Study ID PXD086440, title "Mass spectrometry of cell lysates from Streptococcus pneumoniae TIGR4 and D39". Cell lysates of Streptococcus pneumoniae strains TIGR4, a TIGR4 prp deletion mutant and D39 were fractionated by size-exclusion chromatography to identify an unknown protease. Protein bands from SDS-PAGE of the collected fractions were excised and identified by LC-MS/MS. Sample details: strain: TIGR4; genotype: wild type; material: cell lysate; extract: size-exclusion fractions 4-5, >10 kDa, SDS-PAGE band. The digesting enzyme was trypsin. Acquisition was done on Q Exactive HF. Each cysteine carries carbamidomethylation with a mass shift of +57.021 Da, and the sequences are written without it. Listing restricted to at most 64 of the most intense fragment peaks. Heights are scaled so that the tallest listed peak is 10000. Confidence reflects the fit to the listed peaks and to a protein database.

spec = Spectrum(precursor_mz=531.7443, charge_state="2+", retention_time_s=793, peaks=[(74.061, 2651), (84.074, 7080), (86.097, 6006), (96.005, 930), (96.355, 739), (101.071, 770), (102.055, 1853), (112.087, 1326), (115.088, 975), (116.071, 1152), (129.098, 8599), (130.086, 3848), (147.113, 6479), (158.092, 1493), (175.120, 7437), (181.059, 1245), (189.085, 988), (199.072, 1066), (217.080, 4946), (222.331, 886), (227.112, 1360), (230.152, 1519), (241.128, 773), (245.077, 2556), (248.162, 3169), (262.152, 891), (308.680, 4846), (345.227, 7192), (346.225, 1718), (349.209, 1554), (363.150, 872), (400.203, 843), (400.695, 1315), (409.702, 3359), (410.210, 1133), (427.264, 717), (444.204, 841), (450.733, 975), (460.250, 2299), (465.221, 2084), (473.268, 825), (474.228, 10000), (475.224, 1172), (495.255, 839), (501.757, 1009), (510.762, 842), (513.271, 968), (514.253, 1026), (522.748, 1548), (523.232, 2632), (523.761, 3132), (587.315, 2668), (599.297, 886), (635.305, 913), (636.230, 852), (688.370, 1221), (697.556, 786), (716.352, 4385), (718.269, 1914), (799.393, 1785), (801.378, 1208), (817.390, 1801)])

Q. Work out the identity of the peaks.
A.
86.097	imm(L/I)
102.055	imm(E)
112.087	imm(R-17)
158.092	y1-17
175.120	y1
217.080	a2
245.077	b2
308.680	y5^2+
345.227	y3
409.702	y7^2+
460.250	y4
465.221	y8-18^2+
474.228	y8^2+
522.748	parent-18^2+
523.232	parent-17^2+
718.269	b6
801.378	y7-17

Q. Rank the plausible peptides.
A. DESDRDGLR
Posterior probability: 0.99

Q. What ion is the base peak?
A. That peak, m/z 474.228, is y8^2+: the last 8 residues (ESDRDGLR), charge 2+.